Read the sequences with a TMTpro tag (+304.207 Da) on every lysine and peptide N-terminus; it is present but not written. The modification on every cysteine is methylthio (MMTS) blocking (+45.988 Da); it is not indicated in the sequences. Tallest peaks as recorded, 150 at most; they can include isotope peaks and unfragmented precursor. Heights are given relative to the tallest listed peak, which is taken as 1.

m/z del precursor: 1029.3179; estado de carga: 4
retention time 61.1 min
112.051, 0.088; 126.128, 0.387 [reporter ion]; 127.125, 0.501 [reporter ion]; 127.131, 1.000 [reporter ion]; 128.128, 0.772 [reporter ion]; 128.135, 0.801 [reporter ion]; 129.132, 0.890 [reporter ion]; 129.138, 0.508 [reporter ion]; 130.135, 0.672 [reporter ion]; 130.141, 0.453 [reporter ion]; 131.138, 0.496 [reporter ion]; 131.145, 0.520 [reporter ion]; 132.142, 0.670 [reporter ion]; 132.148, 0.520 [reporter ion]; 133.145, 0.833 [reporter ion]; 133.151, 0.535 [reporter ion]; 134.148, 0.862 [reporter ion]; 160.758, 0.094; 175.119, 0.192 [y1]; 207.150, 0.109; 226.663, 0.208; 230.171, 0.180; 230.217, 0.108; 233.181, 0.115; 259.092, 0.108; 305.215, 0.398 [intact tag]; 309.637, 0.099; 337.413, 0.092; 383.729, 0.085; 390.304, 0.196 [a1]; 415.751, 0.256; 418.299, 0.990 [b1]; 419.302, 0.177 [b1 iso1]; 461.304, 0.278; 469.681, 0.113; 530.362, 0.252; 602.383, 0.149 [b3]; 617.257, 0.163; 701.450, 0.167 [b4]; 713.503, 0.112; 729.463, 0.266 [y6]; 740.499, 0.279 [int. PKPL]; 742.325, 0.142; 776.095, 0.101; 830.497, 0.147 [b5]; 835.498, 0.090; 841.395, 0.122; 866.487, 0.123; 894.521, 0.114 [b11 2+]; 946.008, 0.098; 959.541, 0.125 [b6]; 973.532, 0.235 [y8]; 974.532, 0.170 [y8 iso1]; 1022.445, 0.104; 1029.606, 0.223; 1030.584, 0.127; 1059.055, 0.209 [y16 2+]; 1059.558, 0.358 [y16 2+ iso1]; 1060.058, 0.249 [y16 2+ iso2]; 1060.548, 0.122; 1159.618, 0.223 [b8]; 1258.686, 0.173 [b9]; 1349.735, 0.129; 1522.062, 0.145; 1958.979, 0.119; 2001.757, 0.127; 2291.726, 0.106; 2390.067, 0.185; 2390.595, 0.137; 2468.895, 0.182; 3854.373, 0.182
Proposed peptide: LPSVEEAEVPKPLPPASKDEDEDIQSILR, very likely
Formula: C164[13C]21H304N38[15N]6O59 | Monoisotopic mass: 4113.2667 Da | Explained intensity: 75% | Backbone bonds with an ion: 12 of 28 | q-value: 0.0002 | Protein's organism: Homo sapiens | Observed mass: 4113.242 Da | Order not shown by the fragments: P2-S3, A7-E8, P10-K11, P12-L13, P14-D21, E22-D23, I24-L28

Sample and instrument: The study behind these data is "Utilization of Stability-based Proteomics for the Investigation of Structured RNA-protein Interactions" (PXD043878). In terms of species, the sample is from Homo sapiens. Conditions of this sample: strain: LNCaP; material: nuclear lysate. Peptides were produced with trypsin as the protease. MS/MS on Orbitrap Exploris 480, fragmentation by HCD.